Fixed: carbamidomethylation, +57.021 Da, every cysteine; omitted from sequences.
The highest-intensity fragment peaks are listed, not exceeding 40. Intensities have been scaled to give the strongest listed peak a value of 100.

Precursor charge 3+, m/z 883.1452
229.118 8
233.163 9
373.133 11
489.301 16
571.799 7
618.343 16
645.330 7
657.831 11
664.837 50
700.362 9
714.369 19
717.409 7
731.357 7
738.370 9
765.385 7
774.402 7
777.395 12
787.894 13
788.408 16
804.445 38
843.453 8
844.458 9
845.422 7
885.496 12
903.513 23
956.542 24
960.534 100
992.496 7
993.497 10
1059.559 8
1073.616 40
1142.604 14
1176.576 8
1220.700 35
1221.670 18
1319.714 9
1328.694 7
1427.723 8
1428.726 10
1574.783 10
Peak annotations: 489.30 -> y5 | 618.34 -> y6 | 717.41 -> y7 | 804.45 -> y8 | 903.51 -> y9 | 960.53 -> y10 | 1073.62 -> y11 | 1220.70 -> y12 | 843.45 -> b8 | 956.54 -> b9 | 1142.60 -> b11 | 571.80 -> b11(2+) | 664.84 -> b13(2+) | 1427.72 -> b14 | 714.37 -> b14(2+) | 1574.78 -> b15 | 787.89 -> b15(2+) | 844.46 -> b16(2+) | 885.50 -> y9-18 | 229.12 -> internal VE | 373.13 -> internal ADAD | 1428.73 -> b14 13C
Best hit: KDGSLKDVIADADVFIGVSVEGALTK (confidence 90%)
PTMs: none; Calculated mass: 2646.4116 Da; Precursor mass error: +0.8 ppm; Explained intensity: 74%; Bond coverage: 12 of 25; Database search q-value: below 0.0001; Protein match: NADP-dependent malic enzyme (Conversion of malate into pyruvate) (BATR1942_12395, A0ABN3ZC88); Protein positions: 244-269; Precursor neutral mass: 2646.414 Da

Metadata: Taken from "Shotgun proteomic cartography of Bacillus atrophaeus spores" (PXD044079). Origin (species): Bacillus atrophaeus ATCC 9372. Recorded for this sample: strain: ATCC 9372; material: spores; extract: SDS-PAGE single band, trypsin digest. Peptides were produced with trypsin as the protease. Instrument used: Q Exactive HF.